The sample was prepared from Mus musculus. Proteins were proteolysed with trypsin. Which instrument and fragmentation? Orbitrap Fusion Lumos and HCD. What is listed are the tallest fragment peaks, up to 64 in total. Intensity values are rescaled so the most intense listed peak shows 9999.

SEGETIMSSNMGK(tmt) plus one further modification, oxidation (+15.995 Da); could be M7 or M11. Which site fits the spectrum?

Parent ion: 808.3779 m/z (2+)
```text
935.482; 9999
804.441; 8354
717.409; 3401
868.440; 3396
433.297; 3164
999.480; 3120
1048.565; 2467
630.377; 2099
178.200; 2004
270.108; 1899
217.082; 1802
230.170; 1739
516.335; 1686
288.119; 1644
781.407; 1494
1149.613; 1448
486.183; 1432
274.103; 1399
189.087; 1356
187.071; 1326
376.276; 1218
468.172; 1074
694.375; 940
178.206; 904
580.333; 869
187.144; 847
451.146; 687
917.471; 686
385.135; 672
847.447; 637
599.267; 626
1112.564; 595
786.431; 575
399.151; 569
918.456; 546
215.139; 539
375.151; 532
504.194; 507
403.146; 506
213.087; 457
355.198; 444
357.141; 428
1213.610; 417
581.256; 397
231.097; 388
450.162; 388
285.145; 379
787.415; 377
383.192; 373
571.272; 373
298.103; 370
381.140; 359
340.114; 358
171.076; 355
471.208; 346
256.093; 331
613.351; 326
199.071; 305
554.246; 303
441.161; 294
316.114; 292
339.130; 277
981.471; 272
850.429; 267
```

The modification resides on M11; written in full, SEGETIMSSNM(ox)GK(tmt). Ion(s) y4+ at 694.375, y5+ at 781.407 and y6+ at 868.440: match for M11, no match for M7.

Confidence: 99%
Peak annotations: 935.482 -> y7-CH4SO+, 804.441 -> y6-CH4SO+, 717.409 -> y5-CH4SO+, 868.440 -> y6+, 433.297 -> y2+, 999.480 -> y7+, 1048.565 -> y8-CH4SO+, 630.377 -> y4-CH4SO+, 270.108 -> internal GET-H2O, 217.082 -> b2+, 230.170 -> intact tag, 516.335 -> y3-CH4SO+, 288.119 -> internal GET, 781.407 -> y5+, 1149.613 -> y9-CH4SO+, 486.183 -> b5-H2O+, 274.103 -> b3+, 189.087 -> a2+, 376.276 -> y1+, 694.375 -> y4+, 580.333 -> y3+, 385.135 -> b4-H2O+, 599.267 -> b6-H2O+, 1112.564 -> y8+, 375.151 -> a4+, 504.194 -> b5+, 403.146 -> b4+, 1213.610 -> y9+, 298.103 -> internal EGE-H2O, 256.093 -> b3-H2O+, 199.071 -> b2-H2O+, 316.114 -> internal EGE, 981.471 -> y7-H2O+, 850.429 -> y6-H2O+